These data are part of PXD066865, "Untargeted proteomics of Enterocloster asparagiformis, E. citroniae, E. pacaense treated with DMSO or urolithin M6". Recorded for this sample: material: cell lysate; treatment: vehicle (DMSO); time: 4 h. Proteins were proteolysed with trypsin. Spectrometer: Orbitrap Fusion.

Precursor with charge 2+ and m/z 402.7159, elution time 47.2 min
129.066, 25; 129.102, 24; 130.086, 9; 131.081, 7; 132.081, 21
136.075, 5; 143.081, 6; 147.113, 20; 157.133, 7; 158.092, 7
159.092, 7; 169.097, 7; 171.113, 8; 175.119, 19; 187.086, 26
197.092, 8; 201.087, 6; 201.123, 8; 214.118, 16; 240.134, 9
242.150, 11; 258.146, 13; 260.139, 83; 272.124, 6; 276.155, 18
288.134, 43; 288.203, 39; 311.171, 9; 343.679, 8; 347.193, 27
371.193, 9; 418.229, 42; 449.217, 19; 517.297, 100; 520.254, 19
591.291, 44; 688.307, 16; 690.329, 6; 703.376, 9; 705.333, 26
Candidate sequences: {"TWVAAEK": "99%"}
Modifications: none; Calculated mass: 803.4178 Da; Mass error: -0.6 ppm; Measured neutral mass: 803.417 Da; Stretches of unproven order: none
What each peak is: y1 147.113, y2 276.155, y3 347.193, y4 418.229, y5 517.297, y6 703.376, b2 288.134, y1-H2O 129.102, y1-NH3 130.086, y2-H2O 258.146, y6-NH3++ 343.679, a2 260.139, int AA 143.081, int VA 171.113, int AE 201.087, int VAA 242.150, int AAE 272.124, int VAAE 371.193, immonium W 159.092